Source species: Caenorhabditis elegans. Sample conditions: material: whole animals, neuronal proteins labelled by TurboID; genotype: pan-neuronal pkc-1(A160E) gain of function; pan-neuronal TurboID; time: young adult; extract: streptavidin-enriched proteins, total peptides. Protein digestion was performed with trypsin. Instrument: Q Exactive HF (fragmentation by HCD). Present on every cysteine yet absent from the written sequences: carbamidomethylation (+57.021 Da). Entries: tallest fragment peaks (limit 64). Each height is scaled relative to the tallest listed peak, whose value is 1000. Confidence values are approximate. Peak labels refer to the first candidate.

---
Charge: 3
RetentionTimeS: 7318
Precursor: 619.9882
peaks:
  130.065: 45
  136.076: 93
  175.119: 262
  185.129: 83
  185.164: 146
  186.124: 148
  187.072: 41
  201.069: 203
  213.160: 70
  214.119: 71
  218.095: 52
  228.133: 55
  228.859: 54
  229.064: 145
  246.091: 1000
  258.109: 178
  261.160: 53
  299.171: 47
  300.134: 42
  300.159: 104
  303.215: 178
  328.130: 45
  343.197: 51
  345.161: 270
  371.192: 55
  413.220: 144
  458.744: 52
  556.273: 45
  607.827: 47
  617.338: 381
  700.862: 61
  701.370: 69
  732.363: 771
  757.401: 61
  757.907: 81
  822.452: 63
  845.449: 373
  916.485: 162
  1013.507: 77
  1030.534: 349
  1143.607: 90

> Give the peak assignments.
246.09  b2
732.36  y6
617.34  y5
845.45  y7
1030.53  y9
345.16  b3
175.12  y1
258.11  internal ADA
303.22  y2
916.49  y8
186.12  internal NV-28
185.16  internal VL-28
229.06  b2-17
1143.61  y10
185.13  internal LA
757.91  y14(2+) iso1
1013.51  b10
214.12  internal NV
213.16  internal VL
701.37  y13(2+) iso1
757.40  y14(2+)
700.86  y13(2+)
228.13  internal LN
371.19  internal LADA
218.10  a2
458.74  y8(2+)
607.83  y11(2+)
299.17  internal ALN
328.13  b3-17
187.07  internal AD

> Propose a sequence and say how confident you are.
MNVLADALNAIN[+0.9840]NAEKR
Confidence: very likely

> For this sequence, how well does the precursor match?
The calculated value is m/z 619.9878, and the resulting error is +0.7 ppm.

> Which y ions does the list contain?
y1, y2, y5, y6, y7, y8, y9, y10, y11, y13 and y14.

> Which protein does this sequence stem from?
Ribosomal Protein, Small subunit (rps-15a, O17218), residues 4 to 20; it is shared, with other genes numbering 1.

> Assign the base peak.
What appears at m/z 246.091 is b2, namely the first 2 residues (MN), charge 1+.